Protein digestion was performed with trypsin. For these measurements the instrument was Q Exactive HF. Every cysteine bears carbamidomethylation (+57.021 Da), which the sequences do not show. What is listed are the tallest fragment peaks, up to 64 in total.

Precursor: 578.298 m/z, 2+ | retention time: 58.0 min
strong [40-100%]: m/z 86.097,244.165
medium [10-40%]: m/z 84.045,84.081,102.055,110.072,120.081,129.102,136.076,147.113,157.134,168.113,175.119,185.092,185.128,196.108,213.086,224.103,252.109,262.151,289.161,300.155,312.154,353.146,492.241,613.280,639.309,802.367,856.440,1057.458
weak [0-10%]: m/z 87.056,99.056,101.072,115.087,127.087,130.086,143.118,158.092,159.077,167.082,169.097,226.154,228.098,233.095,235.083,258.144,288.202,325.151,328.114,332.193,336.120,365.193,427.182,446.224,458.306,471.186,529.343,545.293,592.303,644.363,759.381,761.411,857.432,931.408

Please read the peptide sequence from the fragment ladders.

The 2+ precursor ion, m/z 578.298, has neutral mass 1154.581 Da.

y fragments, read from the C-terminus, starting with one water and one proton (19.018):
y1 147.113: +128.095 = K
y2 244.165: +97.052 = P
y4 446.224: +202.059 = a gap that fits A + M, or D + S (order open)
y5 545.293: +99.069 = V
y6 644.363: +99.070 = V
y7 759.381: +115.018 = D
y8 856.440: +97.059 = P
Delta (MH+ - last y): 299.15 = a gap that fits L/I + W (order open)

b ladder, starting at 1.007 for a proton, read from the N-terminus:
b2 185.128: +184.121 = a gap that fits A + L/I (order open)
b3 300.155: +115.027 = D

Together the steps give [184.121 Da]DPDVV[202.059 Da]PK, with each open stretch written as its mass.

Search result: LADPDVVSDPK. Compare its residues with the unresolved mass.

LA weighs 184.121, for the gap of 184.121.
SD weighs 202.059, for the gap of 202.059.
The peptide's calculated mass is 1154.582 Da.

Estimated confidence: 0.99
Peak identities:
y1 147.113
y2 244.165
y4 446.224
y5 545.293
y6 644.363
y7 759.381
y8 856.440
b2 185.128
b3 300.155
y1-18 129.102
y1-17 130.086
y2-18 226.154
a2 157.134
PDV internal 312.154
DPD internal 328.114
DPDV internal 427.182
PDVVSD internal 613.280
imm. K-17 84.081
imm. L/I 86.097